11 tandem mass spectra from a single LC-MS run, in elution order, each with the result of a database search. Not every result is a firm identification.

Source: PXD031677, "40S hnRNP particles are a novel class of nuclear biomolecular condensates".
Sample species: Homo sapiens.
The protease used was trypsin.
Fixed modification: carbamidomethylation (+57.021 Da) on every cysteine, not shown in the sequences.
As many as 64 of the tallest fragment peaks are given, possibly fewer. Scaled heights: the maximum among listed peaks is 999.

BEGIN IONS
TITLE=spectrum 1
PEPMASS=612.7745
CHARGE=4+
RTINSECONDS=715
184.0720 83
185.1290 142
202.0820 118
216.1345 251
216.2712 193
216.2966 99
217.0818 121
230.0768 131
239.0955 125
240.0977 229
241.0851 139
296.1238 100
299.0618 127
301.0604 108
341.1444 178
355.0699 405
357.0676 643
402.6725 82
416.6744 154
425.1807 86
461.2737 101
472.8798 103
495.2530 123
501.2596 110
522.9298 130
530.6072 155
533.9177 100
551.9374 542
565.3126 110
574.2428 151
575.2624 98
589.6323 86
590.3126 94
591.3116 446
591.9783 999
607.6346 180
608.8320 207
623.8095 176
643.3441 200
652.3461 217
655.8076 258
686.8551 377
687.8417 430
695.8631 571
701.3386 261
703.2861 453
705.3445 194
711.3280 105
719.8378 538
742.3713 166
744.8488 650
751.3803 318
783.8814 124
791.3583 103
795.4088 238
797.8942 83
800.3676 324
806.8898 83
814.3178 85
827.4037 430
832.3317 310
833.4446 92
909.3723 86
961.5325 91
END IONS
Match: (pyro)-QSQSTEASASNRFSNDSQLHDR
Assignment confidence: 55%
Could also be: KLSSSSEPYEEDEFNDDQSIK with an M+1 precursor - 15%
Peak labels (top candidate): {"y11++": 687.8417, "y12++": 744.8488}

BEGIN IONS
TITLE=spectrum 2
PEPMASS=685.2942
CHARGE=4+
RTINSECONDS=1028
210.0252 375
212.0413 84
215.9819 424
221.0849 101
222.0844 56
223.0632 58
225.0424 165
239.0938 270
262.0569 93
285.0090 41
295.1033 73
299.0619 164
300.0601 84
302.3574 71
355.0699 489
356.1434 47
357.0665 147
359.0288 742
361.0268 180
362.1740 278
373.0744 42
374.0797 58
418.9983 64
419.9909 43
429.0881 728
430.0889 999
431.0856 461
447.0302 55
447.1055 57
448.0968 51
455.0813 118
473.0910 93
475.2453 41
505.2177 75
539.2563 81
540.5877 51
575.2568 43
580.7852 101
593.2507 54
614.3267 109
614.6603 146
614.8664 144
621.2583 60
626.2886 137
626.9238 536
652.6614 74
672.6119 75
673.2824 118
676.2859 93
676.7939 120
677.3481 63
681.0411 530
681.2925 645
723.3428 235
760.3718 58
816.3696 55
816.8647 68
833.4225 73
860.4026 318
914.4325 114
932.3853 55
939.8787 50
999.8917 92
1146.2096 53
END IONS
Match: GYSDRDGYGRDRDYSDHPSGGSYR
Assignment confidence: 60%
Peak labels: {"y7++": 362.1740, "b13+++": 505.2177, "y5+": 539.2563, "y6+": 626.2886, "b16+++": 626.9238, "b17+++": 672.6119, "precursor-NH3++++": 681.0411, "precursor-NH3++++ iso1": 681.2925, "y7+": 723.3428, "y8+": 860.4026, "b16++": 939.8787, "b17-NH3++": 999.8917}

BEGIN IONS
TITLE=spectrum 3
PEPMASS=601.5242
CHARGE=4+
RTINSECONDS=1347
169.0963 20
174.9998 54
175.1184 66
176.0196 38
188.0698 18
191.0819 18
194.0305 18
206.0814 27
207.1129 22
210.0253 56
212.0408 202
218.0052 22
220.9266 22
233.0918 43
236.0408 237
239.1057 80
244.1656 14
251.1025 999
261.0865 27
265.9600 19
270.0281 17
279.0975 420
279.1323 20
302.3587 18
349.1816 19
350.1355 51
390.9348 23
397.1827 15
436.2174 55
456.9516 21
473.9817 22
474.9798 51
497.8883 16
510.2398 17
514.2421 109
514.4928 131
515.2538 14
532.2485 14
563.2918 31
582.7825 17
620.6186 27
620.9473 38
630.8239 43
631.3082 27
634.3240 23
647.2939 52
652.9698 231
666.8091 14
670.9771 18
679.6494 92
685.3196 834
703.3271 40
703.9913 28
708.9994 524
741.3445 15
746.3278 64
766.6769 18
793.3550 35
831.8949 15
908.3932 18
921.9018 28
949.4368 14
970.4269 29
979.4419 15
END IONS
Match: DYAPPPRDYTYRDYGHSSSR
Assignment confidence: 99%
Monoisotopic mass: 2402.0676 Da | Cleavages seen: 10 of 19
Peak labels: {"internal AP": 169.0963, "y1+": 175.1184, "a2+": 251.1025, "b2-H2O+": 261.0865, "b2+": 279.0975, "y3+": 349.1816, "b3+": 350.1355, "y7++": 397.1827, "y4+": 436.2174, "y12+++": 497.8883, "y17++++": 514.2421, "y17++++ iso1": 514.4928, "internal PRDY": 532.2485, "internal PPPRD": 563.2918, "y15+++": 620.6186, "y15+++ iso1": 620.9473, "y16+++": 652.9698, "y17+++": 685.3196, "y18+++": 708.9994, "y12++": 746.3278, "y7+": 793.3550, "y8+": 908.3932, "y15-NH3++": 921.9018, "y16-NH3++": 970.4269}

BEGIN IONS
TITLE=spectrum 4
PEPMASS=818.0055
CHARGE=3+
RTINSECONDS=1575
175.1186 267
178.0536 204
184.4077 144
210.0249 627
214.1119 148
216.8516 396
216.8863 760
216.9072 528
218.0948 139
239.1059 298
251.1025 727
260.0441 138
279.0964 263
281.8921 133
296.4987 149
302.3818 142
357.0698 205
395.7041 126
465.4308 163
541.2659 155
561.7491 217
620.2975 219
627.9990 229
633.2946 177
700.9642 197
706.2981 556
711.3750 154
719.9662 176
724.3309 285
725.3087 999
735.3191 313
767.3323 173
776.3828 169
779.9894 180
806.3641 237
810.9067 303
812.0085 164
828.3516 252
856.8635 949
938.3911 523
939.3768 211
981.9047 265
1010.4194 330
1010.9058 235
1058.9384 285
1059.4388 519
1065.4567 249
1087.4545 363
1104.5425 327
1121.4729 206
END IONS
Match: DYGPGSYGGMDRDYGHGSYGGQR
Assignment confidence: 90%
Monoisotopic mass: 2450.9934 Da | Cleavages seen: 9 of 22 | From protein: DBIRD complex subunit ZNF326 (ZNF326, Q5BKZ1) | Location: 25-47 | Taxon: Homo sapiens
Peak labels: {"y1+": 175.1186, "a2+": 251.1025, "b2+": 279.0964, "y20+++": 706.2981, "y7+": 724.3309, "y13-H2O++": 725.3087, "precursor-H2O+++": 812.0085, "y15++": 828.3516, "y16++": 856.8635, "y17++": 938.3911, "y18++": 981.9047, "y19++": 1010.4194, "y20++": 1058.9384, "y20++ iso1": 1059.4388, "y21++": 1087.4545}

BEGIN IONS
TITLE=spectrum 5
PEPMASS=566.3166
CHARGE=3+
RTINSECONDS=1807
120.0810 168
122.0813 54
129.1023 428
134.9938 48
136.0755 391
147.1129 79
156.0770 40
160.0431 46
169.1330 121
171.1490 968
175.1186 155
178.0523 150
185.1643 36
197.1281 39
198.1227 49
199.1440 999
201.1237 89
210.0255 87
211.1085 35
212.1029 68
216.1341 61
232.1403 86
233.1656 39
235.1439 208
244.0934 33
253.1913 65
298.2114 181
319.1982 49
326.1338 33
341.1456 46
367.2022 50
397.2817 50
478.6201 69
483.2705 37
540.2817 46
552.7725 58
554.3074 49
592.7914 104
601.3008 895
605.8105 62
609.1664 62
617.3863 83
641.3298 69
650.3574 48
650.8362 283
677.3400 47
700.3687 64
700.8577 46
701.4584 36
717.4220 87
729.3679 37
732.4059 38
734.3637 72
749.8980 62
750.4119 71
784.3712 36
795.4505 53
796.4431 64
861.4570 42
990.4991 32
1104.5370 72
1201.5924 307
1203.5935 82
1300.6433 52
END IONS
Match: VVVVVPNEEDWKKR
Assignment confidence: 99%
Monoisotopic mass: 1695.9308 Da | Cleavages seen: 10 of 13 | From protein: Heterogeneous nuclear ribonucleoprotein U-like protein 2 (HNRNPUL2, Q1KMD3) | Location: 559-572 | Taxon: Homo sapiens
Peak labels: {"internal VP-CO": 169.1330, "a2+": 171.1490, "y1+": 175.1186, "internal VP": 197.1281, "b2+": 199.1440, "internal PN": 212.1029, "internal NE": 244.0934, "b3+": 298.2114, "internal PNE": 341.1456, "b4+": 397.2817, "y8++": 552.7725, "y9-NH3++": 592.7914, "y9++": 601.3008, "y4+": 617.3863, "y10++": 650.8362, "y11++": 700.3687, "y5+": 732.4059, "y12++": 749.8980, "y6+": 861.4570, "y7+": 990.4991, "y8+": 1104.5370, "y9+": 1201.5924}

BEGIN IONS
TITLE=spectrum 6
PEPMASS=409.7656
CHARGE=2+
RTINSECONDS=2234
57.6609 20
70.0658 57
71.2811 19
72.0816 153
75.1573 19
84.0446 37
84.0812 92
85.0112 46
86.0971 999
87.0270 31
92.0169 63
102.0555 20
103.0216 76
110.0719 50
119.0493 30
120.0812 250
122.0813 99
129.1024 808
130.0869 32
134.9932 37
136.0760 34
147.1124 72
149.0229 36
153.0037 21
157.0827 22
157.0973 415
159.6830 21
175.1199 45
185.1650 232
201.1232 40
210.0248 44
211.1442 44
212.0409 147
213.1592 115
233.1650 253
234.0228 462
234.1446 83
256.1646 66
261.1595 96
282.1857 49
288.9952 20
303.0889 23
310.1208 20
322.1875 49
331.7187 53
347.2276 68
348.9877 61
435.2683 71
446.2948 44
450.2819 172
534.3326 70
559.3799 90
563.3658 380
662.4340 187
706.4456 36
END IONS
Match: unidentified

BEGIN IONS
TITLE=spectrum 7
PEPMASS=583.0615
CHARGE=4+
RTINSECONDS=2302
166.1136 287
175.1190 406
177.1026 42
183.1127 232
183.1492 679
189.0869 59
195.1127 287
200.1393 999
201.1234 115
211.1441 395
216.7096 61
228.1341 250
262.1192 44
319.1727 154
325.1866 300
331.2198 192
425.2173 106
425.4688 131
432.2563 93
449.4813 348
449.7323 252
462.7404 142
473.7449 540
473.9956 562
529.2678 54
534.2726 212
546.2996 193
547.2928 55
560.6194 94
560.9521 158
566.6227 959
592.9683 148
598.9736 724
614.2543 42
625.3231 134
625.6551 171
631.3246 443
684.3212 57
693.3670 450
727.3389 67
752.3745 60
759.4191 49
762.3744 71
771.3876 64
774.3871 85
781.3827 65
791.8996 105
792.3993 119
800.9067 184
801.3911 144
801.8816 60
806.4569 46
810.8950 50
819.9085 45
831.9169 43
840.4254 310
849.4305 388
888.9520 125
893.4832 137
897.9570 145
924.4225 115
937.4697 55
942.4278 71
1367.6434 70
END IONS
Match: NLPLPPPPPPRGGDLMAYDRR
Assignment confidence: 99%
Monoisotopic mass: 2328.2161 Da | Cleavages seen: 10 of 20 | From protein: Heterogeneous nuclear ribonucleoprotein K (HNRNPK, P61978) | Location: 306-326 | Taxon: Homo sapiens
Peak labels: {"y2++": 166.1136, "y1+": 175.1190, "internal LP-CO": 183.1492, "internal PP": 195.1127, "a2+": 200.1393, "internal LP": 211.1441, "b2+": 228.1341, "b3+": 325.1866, "y2+": 331.2198, "y7++": 462.7404, "y14+++": 534.2726, "y15+++": 566.6227, "y16+++": 598.9736, "y17+++": 631.3246, "y13++": 752.3745, "y14-H2O++": 791.8996, "y14-H2O++ iso1": 792.3993, "y14++": 800.9067, "y15-H2O++": 840.4254, "y15++": 849.4305, "y16-H2O++": 888.9520, "y16++": 897.9570, "y17-H2O++": 937.4697}

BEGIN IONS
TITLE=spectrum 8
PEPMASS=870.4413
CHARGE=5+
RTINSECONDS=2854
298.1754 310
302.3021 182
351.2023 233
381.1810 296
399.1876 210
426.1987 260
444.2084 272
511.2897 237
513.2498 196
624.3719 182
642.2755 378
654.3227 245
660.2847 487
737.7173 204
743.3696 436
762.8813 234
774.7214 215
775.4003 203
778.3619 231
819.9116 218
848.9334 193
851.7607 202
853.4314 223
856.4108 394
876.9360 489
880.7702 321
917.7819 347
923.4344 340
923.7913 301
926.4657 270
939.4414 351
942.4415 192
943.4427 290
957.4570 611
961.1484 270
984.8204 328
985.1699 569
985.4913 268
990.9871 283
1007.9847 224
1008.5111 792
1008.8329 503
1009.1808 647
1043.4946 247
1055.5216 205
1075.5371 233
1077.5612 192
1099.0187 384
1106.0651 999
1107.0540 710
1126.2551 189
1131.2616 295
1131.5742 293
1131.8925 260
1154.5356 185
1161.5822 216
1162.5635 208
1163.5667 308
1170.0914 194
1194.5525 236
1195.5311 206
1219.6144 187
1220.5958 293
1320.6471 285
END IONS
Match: QDTVSEPVTPASLAALQSDVQPVGHDYVEEVRNDEGKVIR
Assignment confidence: 90%
Monoisotopic mass: 4347.1619 Da | Cleavages seen: 14 of 39 | From protein: Zinc finger RNA-binding protein (ZFR, Q96KR1) | Location: 542-581 | Taxon: Homo sapiens
Peak labels: {"internal PVT": 298.1754, "b4-H2O+": 426.1987, "b4+": 444.2084, "internal PASLAA": 511.2897, "b6-H2O+": 642.2755, "b6+": 660.2847, "y19+++": 737.7173, "y22+++": 851.7607, "y14++": 853.4314, "b8+": 856.4108, "y23+++": 880.7702, "b9-H2O+": 939.4414, "b9+": 957.4570, "y25+++": 961.1484, "y26+++": 984.8204, "y17++": 1007.9847, "y27+++": 1008.5111, "y19++": 1106.0651, "y31+++": 1131.2616, "y20-NH3++": 1161.5822, "y20++": 1170.0914, "b12-H2O+": 1194.5525, "b12-NH3+": 1195.5311, "y21++": 1219.6144, "y23++": 1320.6471}

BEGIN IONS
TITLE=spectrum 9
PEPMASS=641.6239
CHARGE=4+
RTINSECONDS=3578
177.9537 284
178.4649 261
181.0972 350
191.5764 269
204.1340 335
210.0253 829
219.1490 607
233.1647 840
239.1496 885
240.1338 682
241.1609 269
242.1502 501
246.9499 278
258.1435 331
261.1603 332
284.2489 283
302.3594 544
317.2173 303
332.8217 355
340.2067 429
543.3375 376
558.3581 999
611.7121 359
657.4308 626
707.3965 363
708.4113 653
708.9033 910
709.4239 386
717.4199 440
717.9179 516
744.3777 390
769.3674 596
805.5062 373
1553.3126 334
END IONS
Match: QKPCDLPLRLLVPTQFVGAIIGK
Assignment confidence: 60%
Peak labels: {"y2+": 204.1340, "b2-H2O+": 239.1496, "b2-NH3+": 240.1338, "internal GAI": 242.1502, "y3+": 317.2173, "y6+": 558.3581, "y7+": 657.4308, "b12-H2O++": 708.4113, "b12-NH3++": 708.9033, "b12++": 717.4199, "b12++ iso1": 717.9179}

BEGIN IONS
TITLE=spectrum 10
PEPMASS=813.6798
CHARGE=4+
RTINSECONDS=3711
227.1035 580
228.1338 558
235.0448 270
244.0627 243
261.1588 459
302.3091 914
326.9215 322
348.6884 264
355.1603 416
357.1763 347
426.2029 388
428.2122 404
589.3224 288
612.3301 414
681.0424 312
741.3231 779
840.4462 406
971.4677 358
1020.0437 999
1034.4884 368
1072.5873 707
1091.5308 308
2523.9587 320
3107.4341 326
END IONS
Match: NLEALALDLMEPEQAVDLTLPKVEAMNKR
Assignment confidence: 90%
Monoisotopic mass: 3250.6941 Da | Cleavages seen: 7 of 28 | From protein: X-ray repair cross-complementing protein 6 (XRCC6, P12956) | Location: 489-517 | Taxon: Homo sapiens
Peak labels: {"b2+": 228.1338, "internal PEQ": 355.1603, "b3+": 357.1763, "b4+": 428.2122, "b6+": 612.3301, "b8+": 840.4462, "y18++": 1020.0437, "y9+": 1072.5873}

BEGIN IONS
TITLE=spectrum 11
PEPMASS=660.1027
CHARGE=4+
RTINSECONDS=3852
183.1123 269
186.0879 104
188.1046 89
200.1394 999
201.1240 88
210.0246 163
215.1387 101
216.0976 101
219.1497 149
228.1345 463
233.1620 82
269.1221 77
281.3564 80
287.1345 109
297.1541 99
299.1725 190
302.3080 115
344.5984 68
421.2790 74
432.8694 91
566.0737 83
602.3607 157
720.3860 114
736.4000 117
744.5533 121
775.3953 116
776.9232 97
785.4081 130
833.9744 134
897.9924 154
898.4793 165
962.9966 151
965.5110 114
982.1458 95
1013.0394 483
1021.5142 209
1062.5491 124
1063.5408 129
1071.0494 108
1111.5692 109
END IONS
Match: NLANTVTEEILEKAFSQFGKLER
Assignment confidence: 90%
Monoisotopic mass: 2636.3810 Da | Cleavages seen: 7 of 22 | From protein: Heterogeneous nuclear ribonucleoprotein Q (SYNCRIP, O60506) | Location: 344-366 | Taxon: Homo sapiens
Peak labels: {"internal TV-H2O": 183.1123, "internal AN": 186.0879, "internal NT-CO": 188.1046, "a2+": 200.1394, "internal TV": 201.1240, "internal NT": 216.0976, "b2+": 228.1345, "y2-NH3+": 287.1345, "b3+": 299.1725, "y5+": 602.3607, "y12++": 720.3860, "y13++": 776.9232, "y15++": 897.9924, "y17++": 1013.0394}